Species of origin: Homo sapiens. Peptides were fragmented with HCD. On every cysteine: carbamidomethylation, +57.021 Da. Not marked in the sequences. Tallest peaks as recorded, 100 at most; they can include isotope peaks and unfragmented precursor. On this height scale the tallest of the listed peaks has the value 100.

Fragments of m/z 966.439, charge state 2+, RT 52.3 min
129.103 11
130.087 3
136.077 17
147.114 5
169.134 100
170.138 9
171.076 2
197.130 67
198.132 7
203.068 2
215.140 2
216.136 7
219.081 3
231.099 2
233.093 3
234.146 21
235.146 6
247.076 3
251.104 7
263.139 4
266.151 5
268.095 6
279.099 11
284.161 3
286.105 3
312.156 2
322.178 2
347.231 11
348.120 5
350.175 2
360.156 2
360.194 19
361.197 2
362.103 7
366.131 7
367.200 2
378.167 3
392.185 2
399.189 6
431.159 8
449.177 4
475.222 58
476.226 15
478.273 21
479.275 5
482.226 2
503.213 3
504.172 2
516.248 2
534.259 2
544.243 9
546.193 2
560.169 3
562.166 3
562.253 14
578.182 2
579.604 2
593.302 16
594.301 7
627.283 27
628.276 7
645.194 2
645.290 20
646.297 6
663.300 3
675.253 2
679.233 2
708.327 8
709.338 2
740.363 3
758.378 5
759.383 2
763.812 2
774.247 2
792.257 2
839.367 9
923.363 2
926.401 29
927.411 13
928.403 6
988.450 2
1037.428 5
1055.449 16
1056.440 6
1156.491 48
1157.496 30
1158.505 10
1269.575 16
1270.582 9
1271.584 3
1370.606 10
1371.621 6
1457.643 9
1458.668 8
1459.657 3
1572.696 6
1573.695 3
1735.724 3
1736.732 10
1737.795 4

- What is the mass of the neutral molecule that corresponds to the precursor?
  It is 1930.863 Da, since (m/z − 1.00728) × 2 gives that value.

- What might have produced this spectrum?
  1. PVYDSTITESMDDMLSK, very strong

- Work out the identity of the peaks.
  129.103,y1-H2O
130.087,y1-NH3
136.077,Y immonium
147.114,y1
169.134,a2
170.138,a2 isotope
197.130,b2
198.132,b2 isotope
203.068,int DS
215.140,int TI
216.136,y2-H2O
219.081,int SM
231.099,int TE
234.146,y2
235.146,int VY-CO
247.076,int MD
251.104,int YD-CO
263.139,int VY
279.099,int YD
347.231,y3
348.120,int YDS-H2O
360.194,b3
361.197,b3 isotope
362.103,int MDD
366.131,int YDS
378.167,int VYD
475.222,b4
476.226,b4 isotope
478.273,y4
479.275,y4 isotope
534.259,a5
544.243,b5-H2O
562.253,b5
593.302,y5
594.301,y5 isotope
645.290,b6-H2O
646.297,b6-H2O isotope
663.300,b6
708.327,y6
758.378,b7-H2O
759.383,b7-H2O isotope
839.367,y7
926.401,y8
927.411,y8 isotope
1037.428,y9-H2O
1055.449,y9
1156.491,y10
1157.496,y10 isotope
1158.505,y10 2nd isotope
1269.575,y11
1270.582,y11 isotope
1271.584,y11 2nd isotope
1457.643,y13
1572.696,y14
1573.695,y14 isotope

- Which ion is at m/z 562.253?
  The m/z 562.253 peak is b5, meaning the first 5 residues (PVYDS), charge 1+.

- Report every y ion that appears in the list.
  y1, y2, y3, y4, y5, y6, y7, y8, y9, y10, y11, y13 and y14.

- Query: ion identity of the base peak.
  m/z 169.134 is due to a2, that is, the first 2 residues (PV), charge 1+, minus CO.